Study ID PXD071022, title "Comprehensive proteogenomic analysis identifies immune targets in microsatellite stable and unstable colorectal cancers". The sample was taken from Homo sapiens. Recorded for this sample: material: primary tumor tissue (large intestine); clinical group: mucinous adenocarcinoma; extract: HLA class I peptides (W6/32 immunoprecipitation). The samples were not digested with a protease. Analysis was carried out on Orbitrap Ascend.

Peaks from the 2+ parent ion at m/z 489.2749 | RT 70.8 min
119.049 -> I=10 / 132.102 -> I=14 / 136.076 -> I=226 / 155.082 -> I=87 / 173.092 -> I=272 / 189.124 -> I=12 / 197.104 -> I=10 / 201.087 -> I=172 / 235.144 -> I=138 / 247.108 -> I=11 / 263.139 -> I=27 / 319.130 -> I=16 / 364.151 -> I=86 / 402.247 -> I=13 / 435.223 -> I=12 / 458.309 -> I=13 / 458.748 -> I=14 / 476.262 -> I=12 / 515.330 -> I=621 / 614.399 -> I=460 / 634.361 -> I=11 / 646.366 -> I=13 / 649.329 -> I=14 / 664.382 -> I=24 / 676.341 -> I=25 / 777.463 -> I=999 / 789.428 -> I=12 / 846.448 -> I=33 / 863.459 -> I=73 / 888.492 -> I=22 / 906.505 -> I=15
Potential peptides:
* AEYVGRLGI	0.99
Molecular formula: C44H72N12O13
Error: +1.1 ppm
Backbone bonds with an ion: 8 of 8
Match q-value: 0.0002
From protein: Thiosulfate sulfurtransferase (TST, Q16762)
Position in protein: 82-90
Taxon: Homo sapiens
Order not shown by the fragments: none
Ions assigned:
119.049 -> I=10 (?) / 132.102 -> I=14 (y1) / 136.076 -> I=226 (imm(Y)) / 155.082 -> I=87 (?) / 173.092 -> I=272 (a2) / 189.124 -> I=12 (y2) / 197.104 -> I=10 (?) / 201.087 -> I=172 (b2) / 235.144 -> I=138 (internal YV-CO) / 247.108 -> I=11 (?) / 263.139 -> I=27 (internal YV) / 319.130 -> I=16 (?) / 364.151 -> I=86 (b3) / 402.247 -> I=13 (?) / 435.223 -> I=12 (?) / 458.309 -> I=13 (y4) / 458.748 -> I=14 (?) / 476.262 -> I=12 (internal YVGR) / 515.330 -> I=621 (y5) / 614.399 -> I=460 (y6) / 634.361 -> I=11 (?) / 646.366 -> I=13 (?) / 649.329 -> I=14 (?) / 664.382 -> I=24 (?) / 676.341 -> I=25 (b6) / 777.463 -> I=999 (y7) / 789.428 -> I=12 (b7) / 846.448 -> I=33 (b8) / 863.459 -> I=73 (?) / 888.492 -> I=22 (y8-H2O) / 906.505 -> I=15 (y8)